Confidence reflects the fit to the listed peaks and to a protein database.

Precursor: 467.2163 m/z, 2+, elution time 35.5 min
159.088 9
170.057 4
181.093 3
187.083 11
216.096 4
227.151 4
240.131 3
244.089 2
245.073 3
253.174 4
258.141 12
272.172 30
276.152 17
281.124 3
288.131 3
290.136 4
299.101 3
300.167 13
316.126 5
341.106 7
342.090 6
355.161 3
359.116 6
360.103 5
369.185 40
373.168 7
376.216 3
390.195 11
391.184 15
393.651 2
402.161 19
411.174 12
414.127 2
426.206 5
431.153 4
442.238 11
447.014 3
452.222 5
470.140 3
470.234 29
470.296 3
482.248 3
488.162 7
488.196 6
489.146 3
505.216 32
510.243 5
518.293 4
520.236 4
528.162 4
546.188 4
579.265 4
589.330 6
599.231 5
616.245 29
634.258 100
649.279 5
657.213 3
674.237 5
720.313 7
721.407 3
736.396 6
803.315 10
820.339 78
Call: LWEDNEK 99%
Mods: none; Molecular formula: C41H60N10O15; Calculated monoisotopic mass: 932.4240 Da; Backbone bonds with an ion: 5 of 6; Taxon: Pseudomonas phage; Precursor neutral mass: 932.418 Da
Ion assignments:
y5 634.258
y6 820.339
y4 505.216
a2 272.172
y5-H2O 616.245
y6-NH3++ 402.161
y2 276.152
b2 300.167
y2-H2O 258.141
y3 390.195
y6-NH3 803.315
immonium W 159.088
y3-NH3 373.168
int(EDN-H2O) 341.106
y4-NH3 488.196
int(EDN) 359.116
int(WE) 316.126
int(NE-CO) 216.096
int(WED) 431.153
int(ED) 245.073
int(WE-CO) 288.131
int(NE) 244.089

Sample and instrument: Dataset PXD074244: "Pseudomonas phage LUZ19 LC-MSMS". The sample was obtained from Pseudomonas phage LUZ19. Proteolytic enzyme: trypsin. The experiment used impact II as its mass spectrometer.